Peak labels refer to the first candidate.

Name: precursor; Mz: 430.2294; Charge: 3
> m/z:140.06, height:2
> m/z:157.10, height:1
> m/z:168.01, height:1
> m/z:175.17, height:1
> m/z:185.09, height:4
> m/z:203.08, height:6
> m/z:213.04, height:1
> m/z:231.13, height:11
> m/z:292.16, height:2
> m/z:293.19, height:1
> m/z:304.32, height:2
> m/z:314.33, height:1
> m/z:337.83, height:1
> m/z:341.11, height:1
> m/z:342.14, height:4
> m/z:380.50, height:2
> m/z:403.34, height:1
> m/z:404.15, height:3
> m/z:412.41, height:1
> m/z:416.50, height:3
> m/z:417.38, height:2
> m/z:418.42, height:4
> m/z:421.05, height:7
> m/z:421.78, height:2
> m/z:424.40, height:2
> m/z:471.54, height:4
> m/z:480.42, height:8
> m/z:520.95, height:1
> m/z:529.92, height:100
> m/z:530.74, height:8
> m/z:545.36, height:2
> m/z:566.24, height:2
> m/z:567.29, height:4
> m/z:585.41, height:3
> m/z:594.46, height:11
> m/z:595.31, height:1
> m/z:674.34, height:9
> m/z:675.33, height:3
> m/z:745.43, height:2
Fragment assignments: 529.92: y9^2+ | 231.13: b2 | 594.46: y10^2+ | 480.42: y8^2+ | 203.08: a2 | 416.50: y7^2+ | 585.41: y10-H2O^2+
Proposed peptides:
* TEVQAEIDKQK [99%]
PTMs: none
Formula: C54H93N15O21
Calculated mass: 1287.6670 Da
Precursor error: -0.5 ppm
Intensity explained: 63%
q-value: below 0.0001

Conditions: The study's record names Bathymodiolus thermophilus and Bathymodiolus azoricus. Conditions of this sample: material: gill tissue. The protease here was trypsin. Fragment tolerance: 0.5 m/z.